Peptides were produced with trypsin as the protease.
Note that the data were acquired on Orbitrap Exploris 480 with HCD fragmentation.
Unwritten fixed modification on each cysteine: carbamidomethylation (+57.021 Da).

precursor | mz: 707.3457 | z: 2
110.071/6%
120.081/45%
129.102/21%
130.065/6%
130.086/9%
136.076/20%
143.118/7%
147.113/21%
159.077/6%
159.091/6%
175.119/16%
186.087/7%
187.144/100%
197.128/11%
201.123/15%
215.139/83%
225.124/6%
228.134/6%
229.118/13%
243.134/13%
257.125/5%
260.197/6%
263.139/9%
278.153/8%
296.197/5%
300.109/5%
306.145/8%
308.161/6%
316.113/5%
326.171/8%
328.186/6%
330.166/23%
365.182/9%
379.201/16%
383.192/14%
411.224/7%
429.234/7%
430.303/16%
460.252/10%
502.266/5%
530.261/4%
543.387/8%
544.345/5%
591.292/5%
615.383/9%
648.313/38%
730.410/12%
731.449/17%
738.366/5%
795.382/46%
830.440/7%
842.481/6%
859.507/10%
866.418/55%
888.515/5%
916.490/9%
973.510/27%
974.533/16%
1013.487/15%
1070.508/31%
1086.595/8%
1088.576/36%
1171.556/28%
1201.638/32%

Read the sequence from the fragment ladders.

The neutral mass of the precursor (m/z 707.3457, 2+) is 1412.677 Da.

y series read C-terminus first; origin at water plus a proton (19.018):
y1 175.119: +156.101 = R
y? 460.252: +285.133 = perhaps E + R, or V + W (order unknown)
y? 591.292: +131.040 = M
y? 648.313: +57.021 = G
y? 795.382: +147.069 = F
y? 866.418: +71.036 = A
y? 1013.487: +147.069 = F
y? 1070.508: +57.021 = G
y? 1171.556: +101.048 = T
Step from the last y ion to MH+: 242.13 = perhaps E + L/I, or K + N (order unknown)

So far the sequence reads <gap 242.13>TGFAFGM<gap 285.133>R, with masses in place of the unread parts.

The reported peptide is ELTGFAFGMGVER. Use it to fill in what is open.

- EL: calculated 242.127, observed 242.13
- GVE: calculated 285.132, observed 285.133
The peptide's calculated mass is 1412.676 Da.

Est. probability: 0.99
Peak annotations: 215.139 -> a(2), 866.418 -> y(8), 795.382 -> y(7), 120.081 -> imm F, 648.313 -> y(6), 1070.508 -> y(10), 1171.556 -> y(11), 175.119 -> y(1), 1013.487 -> y(9), 201.123 -> int VE-CO, 383.192 -> b(4)-H2O, 229.118 -> int VE, 243.134 -> b(2), 460.252 -> y(4), 306.145 -> int TGF, 326.171 -> b(3)-H2O, 225.124 -> b(2)-H2O, 159.077 -> int TG, 591.292 -> y(5), 530.261 -> b(5)-H2O